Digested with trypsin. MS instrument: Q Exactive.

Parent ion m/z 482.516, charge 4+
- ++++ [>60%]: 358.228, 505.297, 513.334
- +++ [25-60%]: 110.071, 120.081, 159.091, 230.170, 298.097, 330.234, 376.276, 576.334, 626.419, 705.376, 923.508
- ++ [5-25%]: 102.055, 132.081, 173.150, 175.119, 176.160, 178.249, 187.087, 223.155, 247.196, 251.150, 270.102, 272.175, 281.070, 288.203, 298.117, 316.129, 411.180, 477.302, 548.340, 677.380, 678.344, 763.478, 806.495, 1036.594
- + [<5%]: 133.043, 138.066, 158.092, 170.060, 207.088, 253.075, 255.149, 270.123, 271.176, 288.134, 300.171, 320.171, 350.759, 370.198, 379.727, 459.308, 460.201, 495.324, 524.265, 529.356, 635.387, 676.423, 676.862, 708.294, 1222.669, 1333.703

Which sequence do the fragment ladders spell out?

The 4+ precursor ion, m/z 482.516, has neutral mass 1926.035 Da.

The y-ion series, read from the C-terminus, with a start of 19.018 (water plus a proton):
y1 376.276: +357.258 = K(+229.16)
y2 513.334: +137.058 = H
y3 626.419: +113.085 = L/I
y4 763.478: +137.059 = H
y5 923.508: +160.030 = C(+57.02)
y6 1036.594: +113.086 = L/I
y7 1222.669: +186.075 = W
Subtract the last y ion from the whole peptide (MH+): 704.37 = unidentified residues

b series | from N-terminus | start H+ (1.007):
b1 358.228: +357.221 = Q with the terminal +229.16
b2 505.297: +147.069 = F
b3 576.334: +71.037 = A
b4 705.376: +129.042 = E

For the matched peptide, (tmt)-QFAEWIC(cam)HLHK(tmt), the calculated mass is 1926.034 Da. Caveat: nothing in these steps tells L from I.

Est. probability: 99%
Interpreted peaks:
102.055 → E immonium
110.071 → H immonium
120.081 → F immonium
133.043 → C(cam) immonium
159.091 → W immonium
223.155 → int HL-CO
230.170 → tag ion
251.150 → int HL
270.102 → int C(cam)H-CO
272.175 → int WI-CO
288.134 → int EW-CO
298.097 → int C(cam)H
298.117 → int EW-H2O
300.171 → int WI
316.129 → int EW
330.234 → a1
358.228 → b1
376.276 → y1
411.180 → int IC(cam)H
460.201 → int WIC(cam)
477.302 → a2
495.324 → y2-H2O
505.297 → b2
513.334 → y2
524.265 → int IC(cam)HL
548.340 → a3
576.334 → b3
626.419 → y3
677.380 → a4
705.376 → b4
763.478 → y4
923.508 → y5
1036.594 → y6
1222.669 → y7
1333.703 → y8-H2O